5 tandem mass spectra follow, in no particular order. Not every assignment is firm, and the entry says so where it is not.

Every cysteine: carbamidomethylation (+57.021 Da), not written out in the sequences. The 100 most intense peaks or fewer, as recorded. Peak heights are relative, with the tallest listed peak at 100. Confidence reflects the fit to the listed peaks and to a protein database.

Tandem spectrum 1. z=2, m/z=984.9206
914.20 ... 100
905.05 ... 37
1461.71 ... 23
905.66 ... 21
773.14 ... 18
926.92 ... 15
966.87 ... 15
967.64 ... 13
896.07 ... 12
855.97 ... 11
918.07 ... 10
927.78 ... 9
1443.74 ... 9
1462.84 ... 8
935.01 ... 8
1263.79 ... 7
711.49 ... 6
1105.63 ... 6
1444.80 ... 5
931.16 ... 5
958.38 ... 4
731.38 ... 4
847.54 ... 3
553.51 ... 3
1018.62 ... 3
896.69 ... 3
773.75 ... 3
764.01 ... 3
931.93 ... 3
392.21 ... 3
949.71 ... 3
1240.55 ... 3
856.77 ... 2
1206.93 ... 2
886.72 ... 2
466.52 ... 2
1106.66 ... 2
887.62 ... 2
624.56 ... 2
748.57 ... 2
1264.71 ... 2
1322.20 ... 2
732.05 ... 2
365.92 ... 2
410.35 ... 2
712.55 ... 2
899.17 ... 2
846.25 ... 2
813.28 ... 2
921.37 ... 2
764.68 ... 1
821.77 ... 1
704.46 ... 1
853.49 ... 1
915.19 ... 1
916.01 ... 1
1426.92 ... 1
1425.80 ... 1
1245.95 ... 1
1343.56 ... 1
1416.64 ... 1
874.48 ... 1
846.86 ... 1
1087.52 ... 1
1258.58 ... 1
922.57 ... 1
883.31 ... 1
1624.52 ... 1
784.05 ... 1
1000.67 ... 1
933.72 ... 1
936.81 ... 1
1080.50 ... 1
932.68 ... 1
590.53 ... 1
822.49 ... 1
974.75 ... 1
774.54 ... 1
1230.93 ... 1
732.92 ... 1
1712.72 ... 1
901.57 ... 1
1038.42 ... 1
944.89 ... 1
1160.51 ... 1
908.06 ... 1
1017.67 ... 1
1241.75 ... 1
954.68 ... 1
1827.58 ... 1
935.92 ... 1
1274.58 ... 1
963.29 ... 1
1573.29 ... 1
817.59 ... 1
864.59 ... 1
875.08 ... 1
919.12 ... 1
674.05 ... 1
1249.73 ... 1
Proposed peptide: AAPST[Phospho]PTGTSSGYSASSGFR (0.90); AAPS[Phospho]TPTGTSSGYSASSGFR (0.10)
These differ only in where the modification sits.
Assignments for the first candidate: 914.20 y18++, 905.05 y18-H2O++, 1461.71 y15, 773.14 y16-H3PO4++, 1443.74 y15-H2O, 1462.84 y15 isotope, 1263.79 y13, 711.49 y7, 1105.63 y11, 731.38 y15++, 847.54 b9-NH3, 1018.62 y10, 949.71 y19++, 1240.55 b13-H2O, 466.52 y4, 1106.66 y11 isotope, 624.56 y6, 1264.71 y13 isotope, 410.35 b5-H3PO4, 712.55 y7 isotope, 853.49 b10-H3PO4

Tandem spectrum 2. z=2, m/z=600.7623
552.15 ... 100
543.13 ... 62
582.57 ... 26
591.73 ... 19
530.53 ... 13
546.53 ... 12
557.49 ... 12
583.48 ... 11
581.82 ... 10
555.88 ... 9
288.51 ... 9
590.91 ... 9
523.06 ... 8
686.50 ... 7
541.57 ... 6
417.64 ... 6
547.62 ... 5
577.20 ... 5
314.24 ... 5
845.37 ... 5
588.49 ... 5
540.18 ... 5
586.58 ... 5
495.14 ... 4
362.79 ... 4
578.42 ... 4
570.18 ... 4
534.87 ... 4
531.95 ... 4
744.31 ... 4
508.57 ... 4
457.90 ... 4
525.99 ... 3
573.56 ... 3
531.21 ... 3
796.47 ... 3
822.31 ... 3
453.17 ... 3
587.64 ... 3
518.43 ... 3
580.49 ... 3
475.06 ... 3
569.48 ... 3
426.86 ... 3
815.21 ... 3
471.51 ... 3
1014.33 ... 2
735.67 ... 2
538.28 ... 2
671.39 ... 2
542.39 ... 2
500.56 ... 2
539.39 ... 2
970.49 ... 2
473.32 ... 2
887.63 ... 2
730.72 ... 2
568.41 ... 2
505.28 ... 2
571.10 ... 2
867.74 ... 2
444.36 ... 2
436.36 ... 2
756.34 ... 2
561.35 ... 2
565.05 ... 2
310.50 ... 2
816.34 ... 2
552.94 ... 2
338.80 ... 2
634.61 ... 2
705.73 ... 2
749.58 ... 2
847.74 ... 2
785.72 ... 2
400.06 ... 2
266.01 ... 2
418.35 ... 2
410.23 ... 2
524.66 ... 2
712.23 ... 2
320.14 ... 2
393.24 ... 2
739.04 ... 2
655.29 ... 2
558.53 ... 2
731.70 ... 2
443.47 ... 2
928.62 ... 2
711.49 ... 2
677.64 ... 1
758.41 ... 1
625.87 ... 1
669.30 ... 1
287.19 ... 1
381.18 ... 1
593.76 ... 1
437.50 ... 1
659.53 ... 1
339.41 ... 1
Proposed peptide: S[Phospho]TSDALEELR (0.65); STS[Phospho]DALEELR (0.20); ST[Phospho]SDALEELR (0.10)
These differ only in where the modification sits.
Assignments for the first candidate: 552.15 precursor-H3PO4++, 591.73 precursor-H2O++, 546.53 y4, 557.49 b6-H3PO4, 288.51 y2, 686.50 b7-H3PO4, 547.62 y4 isotope, 730.72 y6, 444.36 b5-H3PO4, 558.53 b6-H3PO4 isotope, 928.62 b9-H3PO4

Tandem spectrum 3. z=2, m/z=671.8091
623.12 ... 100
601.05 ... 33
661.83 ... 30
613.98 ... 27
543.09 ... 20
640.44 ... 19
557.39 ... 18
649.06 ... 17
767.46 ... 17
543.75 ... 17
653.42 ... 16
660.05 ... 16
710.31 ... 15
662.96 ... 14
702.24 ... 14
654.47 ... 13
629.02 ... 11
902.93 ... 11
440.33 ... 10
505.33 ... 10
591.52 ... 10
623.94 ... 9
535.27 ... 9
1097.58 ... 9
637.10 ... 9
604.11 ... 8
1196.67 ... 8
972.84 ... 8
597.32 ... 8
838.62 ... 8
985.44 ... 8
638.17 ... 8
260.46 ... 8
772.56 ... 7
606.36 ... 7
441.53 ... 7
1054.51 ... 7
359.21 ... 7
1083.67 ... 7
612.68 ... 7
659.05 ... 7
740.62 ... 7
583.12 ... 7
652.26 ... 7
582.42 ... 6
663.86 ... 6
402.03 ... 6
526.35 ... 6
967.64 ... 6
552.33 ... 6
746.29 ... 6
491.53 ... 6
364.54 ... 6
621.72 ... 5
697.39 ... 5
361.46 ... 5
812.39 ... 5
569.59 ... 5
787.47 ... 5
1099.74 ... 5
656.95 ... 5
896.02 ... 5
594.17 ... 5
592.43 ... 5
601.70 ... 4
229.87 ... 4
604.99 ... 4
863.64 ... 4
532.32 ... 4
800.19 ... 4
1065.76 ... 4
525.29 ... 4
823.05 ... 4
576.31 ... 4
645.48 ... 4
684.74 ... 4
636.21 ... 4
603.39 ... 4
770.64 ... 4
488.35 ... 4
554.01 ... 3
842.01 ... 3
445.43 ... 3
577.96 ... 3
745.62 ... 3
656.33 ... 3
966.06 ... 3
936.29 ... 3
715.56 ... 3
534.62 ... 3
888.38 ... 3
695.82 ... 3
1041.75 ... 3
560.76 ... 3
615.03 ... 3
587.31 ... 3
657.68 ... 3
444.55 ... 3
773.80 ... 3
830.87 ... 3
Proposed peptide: AASQM[Oxidation]AGS[Phospho]PSVLK (0.65); AASQM[Oxidation]AGSPS[Phospho]VLK (0.35)
These differ only in where the modification sits.
Assignments for the first candidate: 623.12 precursor-H3PO4++, 601.05 y11++, 557.39 y10++, 767.46 y7, 710.31 y6, 702.24 b8-H3PO4, 505.33 b5, 1196.67 b12, 838.62 y8, 985.44 y9 or b11-H3PO4, 260.46 y2, 359.21 y3, 740.62 y8-H3PO4, 526.35 y5-NH3, 576.31 b6, 488.35 b5-NH3

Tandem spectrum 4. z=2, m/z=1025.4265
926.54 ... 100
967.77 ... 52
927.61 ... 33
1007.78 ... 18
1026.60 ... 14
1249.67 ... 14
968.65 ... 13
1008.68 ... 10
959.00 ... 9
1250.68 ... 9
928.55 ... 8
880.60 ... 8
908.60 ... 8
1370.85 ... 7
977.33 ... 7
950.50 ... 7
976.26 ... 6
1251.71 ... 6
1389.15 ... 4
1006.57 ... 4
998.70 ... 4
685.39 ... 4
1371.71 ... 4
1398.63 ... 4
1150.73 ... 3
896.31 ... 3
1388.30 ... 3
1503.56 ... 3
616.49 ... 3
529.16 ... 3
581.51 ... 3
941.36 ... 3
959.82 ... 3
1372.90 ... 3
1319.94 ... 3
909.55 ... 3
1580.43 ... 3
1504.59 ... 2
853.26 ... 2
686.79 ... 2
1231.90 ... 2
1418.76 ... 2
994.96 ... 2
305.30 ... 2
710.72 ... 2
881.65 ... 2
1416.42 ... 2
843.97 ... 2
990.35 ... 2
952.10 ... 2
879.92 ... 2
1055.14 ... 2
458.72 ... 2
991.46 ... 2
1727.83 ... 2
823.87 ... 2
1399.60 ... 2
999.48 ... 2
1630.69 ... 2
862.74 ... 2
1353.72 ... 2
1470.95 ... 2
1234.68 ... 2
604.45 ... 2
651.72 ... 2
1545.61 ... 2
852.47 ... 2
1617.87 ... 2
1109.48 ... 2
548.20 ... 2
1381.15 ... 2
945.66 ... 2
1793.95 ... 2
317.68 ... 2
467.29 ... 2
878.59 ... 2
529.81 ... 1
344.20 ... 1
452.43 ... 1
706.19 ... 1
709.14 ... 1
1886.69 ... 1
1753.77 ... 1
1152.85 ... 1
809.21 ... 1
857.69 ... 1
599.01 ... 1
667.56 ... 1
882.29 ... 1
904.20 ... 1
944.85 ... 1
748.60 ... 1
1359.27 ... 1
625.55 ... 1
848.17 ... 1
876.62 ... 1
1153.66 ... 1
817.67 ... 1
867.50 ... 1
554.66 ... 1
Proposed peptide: no confident match

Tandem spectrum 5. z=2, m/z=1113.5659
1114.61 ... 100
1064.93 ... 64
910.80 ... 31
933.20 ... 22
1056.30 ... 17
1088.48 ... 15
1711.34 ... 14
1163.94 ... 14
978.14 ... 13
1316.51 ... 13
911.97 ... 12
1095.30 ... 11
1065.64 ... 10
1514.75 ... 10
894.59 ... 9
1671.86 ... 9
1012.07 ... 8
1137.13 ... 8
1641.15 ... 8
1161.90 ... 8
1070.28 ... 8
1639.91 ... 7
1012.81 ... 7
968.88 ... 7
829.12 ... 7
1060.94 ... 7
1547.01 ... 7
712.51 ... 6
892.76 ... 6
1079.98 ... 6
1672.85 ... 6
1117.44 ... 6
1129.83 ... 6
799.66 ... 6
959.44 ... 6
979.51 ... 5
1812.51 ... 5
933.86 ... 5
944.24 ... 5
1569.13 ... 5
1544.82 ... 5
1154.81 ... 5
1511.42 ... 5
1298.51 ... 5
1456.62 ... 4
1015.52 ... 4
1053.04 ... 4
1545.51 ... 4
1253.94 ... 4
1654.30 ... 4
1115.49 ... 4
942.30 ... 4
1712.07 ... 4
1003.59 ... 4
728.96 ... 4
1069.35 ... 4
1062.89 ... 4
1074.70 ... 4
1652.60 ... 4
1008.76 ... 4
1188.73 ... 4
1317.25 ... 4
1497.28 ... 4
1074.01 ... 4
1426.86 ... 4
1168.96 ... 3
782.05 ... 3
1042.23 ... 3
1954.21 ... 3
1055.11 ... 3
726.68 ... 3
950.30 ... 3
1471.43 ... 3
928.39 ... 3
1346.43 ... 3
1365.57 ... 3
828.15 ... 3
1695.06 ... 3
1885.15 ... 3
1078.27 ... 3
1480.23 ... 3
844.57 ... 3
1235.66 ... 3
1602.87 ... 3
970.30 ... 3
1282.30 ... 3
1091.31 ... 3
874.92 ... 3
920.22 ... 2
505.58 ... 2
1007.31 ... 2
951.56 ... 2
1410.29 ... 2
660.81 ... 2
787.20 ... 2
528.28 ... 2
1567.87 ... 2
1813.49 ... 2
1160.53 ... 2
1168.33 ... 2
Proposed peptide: VEITLRPTPPPPQAAAATAAS[Phospho]S (0.80); VEITLRPTPPPPQAAAAT[Phospho]AASS (0.20)
These differ only in where the modification sits.
Assignments for the first candidate: 1064.93 precursor-H3PO4++, 910.80 b8, 933.20 b19-H2O++, 1316.51 y14, 911.97 b8 isotope, 1514.75 y16, 1012.07 b21-H3PO4++, 1639.91 b16, 712.51 b6, 979.51 a9, 1569.13 b15, 1426.86 b13, 1954.21 b20, 928.39 y10, 1885.15 y19, 528.28 a5

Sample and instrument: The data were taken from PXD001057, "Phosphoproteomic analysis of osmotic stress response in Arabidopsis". The sample is from Arabidopsis thaliana. Run on LTQ Orbitrap. Fragment tolerance: 0.5 m/z.